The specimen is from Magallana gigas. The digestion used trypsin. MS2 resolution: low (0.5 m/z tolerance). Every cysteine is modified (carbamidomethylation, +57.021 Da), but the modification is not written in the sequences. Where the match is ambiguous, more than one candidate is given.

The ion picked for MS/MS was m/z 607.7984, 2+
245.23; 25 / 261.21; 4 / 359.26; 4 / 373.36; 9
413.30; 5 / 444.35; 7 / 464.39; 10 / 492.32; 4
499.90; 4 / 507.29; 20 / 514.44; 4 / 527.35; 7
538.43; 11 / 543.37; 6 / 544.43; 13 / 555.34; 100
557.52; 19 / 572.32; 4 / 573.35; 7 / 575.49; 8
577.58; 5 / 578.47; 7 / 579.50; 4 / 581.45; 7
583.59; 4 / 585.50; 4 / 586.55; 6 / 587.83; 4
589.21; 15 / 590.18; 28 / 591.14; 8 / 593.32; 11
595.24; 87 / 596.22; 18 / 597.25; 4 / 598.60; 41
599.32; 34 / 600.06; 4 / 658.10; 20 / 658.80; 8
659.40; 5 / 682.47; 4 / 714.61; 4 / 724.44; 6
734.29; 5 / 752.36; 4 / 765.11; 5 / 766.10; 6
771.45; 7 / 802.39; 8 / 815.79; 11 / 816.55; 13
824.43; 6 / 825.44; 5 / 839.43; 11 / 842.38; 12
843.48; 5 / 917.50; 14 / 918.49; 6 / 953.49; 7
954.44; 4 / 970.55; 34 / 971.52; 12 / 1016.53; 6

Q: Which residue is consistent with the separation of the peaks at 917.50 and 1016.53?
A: Subtraction gives 99.03, which matches the residue mass of valine (V) (99.07).

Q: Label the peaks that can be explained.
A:
ion	m/z
y2	245.23
y3	373.36
y4	444.35
y5	573.35
y7	802.39
y8	917.50
y9	1016.53
y10++	557.52
b4	413.30
b5	514.44
b7	771.45
b8	842.38
b9	970.55
y5-H2O	555.34
b8-H2O	824.43
b9-NH3	953.49
precursor-H2O++	598.60
b8 M+1	843.48
y8 M+1	918.49
b9-NH3 M+1	954.44
b9 M+1	971.52

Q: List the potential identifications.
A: TPVDTQEAKPE
Conf.: high, 99%

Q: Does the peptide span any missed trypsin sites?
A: Count: 0.

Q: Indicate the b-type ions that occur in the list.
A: b4, b5, b7, b8 and b9.

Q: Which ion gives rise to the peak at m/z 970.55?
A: It is b9 at m/z 970.55: the first 9 residues (TPVDTQEAK), charge 1+.